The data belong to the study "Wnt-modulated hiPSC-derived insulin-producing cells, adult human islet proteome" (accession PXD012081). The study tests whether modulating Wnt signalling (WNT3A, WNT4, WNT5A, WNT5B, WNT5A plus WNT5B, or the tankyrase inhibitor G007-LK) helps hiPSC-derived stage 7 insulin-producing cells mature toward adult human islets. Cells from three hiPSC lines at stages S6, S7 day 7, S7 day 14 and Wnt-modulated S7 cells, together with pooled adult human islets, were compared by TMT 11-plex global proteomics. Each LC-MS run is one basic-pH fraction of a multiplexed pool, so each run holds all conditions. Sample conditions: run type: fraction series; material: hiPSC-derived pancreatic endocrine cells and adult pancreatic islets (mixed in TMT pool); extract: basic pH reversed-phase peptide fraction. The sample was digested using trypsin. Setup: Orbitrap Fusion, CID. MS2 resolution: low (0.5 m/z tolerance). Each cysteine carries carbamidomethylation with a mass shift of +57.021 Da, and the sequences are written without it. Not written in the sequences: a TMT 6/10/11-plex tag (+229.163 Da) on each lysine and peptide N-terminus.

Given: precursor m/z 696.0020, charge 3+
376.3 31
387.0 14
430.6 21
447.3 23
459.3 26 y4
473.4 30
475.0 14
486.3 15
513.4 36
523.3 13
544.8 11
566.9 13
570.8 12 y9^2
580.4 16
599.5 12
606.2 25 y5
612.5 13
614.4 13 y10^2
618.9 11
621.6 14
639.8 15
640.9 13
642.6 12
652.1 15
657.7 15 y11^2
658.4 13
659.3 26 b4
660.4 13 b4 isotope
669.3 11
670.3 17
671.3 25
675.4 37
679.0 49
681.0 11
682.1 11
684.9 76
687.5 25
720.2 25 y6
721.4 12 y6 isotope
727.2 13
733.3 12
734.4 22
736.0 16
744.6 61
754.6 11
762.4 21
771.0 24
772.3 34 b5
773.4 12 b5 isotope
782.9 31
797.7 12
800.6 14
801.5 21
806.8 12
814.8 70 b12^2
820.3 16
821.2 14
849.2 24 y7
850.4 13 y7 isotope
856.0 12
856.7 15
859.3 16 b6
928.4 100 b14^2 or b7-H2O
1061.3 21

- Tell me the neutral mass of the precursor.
  2084.984 Da; that is (m/z − 1.00728) times 3.

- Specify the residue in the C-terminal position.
  R, arginine.

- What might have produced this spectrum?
  VTDNISSCMENFNLGR
ID confidence: 0.99
Could also be: none found

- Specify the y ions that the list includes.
  y4, y5, y6, y7, y9, y10 and y11.

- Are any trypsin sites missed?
  None present.